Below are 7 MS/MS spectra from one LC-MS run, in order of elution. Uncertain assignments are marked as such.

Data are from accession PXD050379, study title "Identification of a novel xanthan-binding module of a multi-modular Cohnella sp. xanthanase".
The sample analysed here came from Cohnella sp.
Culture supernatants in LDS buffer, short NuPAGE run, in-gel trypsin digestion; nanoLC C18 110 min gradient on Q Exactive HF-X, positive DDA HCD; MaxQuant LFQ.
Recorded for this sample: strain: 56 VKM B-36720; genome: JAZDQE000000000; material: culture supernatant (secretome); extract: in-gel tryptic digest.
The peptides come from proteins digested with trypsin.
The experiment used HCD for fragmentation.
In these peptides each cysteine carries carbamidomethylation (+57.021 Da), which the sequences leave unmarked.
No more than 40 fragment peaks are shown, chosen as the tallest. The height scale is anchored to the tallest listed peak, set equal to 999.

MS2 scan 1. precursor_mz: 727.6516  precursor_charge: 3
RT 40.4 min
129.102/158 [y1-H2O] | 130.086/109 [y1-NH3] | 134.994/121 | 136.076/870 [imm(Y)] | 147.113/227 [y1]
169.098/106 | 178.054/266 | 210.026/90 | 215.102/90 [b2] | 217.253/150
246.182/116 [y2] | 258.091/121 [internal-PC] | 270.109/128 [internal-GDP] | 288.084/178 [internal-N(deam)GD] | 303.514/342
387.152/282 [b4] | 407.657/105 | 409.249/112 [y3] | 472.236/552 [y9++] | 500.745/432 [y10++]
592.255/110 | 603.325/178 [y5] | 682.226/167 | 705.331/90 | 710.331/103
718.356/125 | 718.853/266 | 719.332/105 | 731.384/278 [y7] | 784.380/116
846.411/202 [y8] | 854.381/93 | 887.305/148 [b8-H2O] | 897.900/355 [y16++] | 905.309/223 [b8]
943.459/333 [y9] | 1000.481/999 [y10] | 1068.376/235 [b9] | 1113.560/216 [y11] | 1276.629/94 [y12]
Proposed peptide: VN(deam)GDPCCTYIGPDGAGHYVK
Certainty: very strong, 98%
Competing matches: n/a
Chemical formula: C93H137N25O32S2
Order taken from the database: V1-N2, G3-D4, P5-T8, G14-A15, G16-H17

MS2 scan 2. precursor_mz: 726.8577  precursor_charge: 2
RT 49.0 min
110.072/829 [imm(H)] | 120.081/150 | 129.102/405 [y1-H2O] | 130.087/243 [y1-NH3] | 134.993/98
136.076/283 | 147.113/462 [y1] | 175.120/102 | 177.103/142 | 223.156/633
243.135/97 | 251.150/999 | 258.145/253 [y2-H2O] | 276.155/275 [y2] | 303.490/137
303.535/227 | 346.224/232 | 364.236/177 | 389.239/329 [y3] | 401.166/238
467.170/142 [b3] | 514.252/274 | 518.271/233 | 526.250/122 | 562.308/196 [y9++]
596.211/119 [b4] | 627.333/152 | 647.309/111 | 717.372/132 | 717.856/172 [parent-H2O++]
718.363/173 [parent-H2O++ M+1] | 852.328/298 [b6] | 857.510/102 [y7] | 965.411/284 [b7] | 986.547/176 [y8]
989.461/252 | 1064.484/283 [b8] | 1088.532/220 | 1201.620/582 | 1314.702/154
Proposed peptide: (fo)-WDHEQQLVLEK
Certainty: strong, 85%
Competing matches: none of these (very weak, 15%)
Chemical formula: C65H97N17O21
Order taken from the database: W1-D2

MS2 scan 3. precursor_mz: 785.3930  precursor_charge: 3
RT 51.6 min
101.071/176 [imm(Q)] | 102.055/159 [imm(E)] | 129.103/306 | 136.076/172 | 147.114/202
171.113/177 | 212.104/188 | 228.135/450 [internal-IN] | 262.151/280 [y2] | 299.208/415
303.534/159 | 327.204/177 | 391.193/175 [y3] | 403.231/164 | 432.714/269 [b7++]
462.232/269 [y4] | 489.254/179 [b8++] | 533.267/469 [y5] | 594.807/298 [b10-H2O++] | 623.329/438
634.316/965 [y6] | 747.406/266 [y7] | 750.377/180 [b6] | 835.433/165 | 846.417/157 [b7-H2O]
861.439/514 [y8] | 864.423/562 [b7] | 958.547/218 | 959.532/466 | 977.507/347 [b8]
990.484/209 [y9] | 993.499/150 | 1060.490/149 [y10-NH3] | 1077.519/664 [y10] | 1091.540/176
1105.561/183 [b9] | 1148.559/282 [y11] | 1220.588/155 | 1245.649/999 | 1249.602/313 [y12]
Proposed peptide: (ac)-LEHTINNLQTASENLTAAESR
Certainty: weak, 55%
Competing matches: none of these (weak, 45%)

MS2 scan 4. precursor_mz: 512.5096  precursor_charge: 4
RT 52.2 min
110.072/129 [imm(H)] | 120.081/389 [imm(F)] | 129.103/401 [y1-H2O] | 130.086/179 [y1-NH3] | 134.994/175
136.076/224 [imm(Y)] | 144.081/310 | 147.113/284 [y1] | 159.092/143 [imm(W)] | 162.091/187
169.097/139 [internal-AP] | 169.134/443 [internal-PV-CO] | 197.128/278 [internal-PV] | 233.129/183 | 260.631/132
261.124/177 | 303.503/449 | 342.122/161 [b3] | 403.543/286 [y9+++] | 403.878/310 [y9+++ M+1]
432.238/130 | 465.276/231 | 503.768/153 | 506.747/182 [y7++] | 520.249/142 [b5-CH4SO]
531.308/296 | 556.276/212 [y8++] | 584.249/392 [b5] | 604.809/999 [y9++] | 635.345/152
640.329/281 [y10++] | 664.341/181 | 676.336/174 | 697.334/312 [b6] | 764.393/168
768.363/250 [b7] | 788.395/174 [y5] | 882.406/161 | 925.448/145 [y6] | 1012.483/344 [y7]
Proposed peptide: M(ox)GHIELAAPVSHIW(diox)YFK
Certainty: moderate, 80%
Competing matches: MGH(ox)IELAAPVSHIW(diox)YFK (very weak, 5%); none of these (very weak, 15%)
Positional isomers that this scan does not fully resolve.

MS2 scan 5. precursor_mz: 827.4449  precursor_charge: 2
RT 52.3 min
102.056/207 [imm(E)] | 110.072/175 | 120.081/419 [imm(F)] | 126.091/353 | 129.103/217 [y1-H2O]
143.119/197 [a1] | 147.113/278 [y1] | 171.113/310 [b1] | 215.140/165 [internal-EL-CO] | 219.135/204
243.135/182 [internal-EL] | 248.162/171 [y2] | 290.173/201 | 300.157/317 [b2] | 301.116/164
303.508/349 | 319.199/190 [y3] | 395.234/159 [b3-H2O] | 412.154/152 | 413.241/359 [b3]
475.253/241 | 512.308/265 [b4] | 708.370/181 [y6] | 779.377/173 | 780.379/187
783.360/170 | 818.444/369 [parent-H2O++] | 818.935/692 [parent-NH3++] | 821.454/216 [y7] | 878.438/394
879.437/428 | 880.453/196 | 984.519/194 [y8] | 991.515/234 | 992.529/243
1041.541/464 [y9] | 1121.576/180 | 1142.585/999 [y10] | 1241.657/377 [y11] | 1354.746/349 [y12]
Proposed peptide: (ac)-KELVTGYLNFQATK
Certainty: strong, 90%
Competing matches: n/a
Chemical formula: C76H120N18O23
Order taken from the database: N9-Q11

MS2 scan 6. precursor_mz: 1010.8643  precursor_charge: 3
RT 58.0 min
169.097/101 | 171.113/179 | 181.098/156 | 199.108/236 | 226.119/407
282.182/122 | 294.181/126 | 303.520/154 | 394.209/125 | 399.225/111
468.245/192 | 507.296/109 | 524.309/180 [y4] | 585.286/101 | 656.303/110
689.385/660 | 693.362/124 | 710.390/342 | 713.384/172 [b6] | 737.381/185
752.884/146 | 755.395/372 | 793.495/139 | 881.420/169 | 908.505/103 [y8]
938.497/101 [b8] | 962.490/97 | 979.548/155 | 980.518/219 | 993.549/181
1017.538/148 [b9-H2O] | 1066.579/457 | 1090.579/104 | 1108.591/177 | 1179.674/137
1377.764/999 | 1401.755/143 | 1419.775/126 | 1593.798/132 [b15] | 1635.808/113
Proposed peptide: LDKDLQPQPALADGMPTISEDGLVYTIK picked at isotope +2
Certainty: weak, 60%
Competing matches: none of these (weak, 40%)

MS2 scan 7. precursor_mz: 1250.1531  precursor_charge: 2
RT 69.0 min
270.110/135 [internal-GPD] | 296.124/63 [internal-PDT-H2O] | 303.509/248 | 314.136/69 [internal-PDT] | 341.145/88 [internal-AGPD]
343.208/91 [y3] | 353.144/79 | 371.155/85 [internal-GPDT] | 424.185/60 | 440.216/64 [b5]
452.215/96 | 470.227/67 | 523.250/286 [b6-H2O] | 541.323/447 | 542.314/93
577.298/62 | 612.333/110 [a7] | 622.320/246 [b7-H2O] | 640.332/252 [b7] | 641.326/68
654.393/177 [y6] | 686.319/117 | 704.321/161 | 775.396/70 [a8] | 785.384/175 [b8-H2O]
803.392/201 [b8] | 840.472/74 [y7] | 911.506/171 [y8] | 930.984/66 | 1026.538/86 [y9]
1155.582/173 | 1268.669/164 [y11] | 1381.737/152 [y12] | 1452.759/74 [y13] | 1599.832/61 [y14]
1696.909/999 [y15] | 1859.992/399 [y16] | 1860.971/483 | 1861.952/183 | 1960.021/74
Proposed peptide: VAGPDTVYPFALVE(me)DAWLPTPAR
Certainty: very weak, 35%
Competing matches: none of these (moderate, 65%)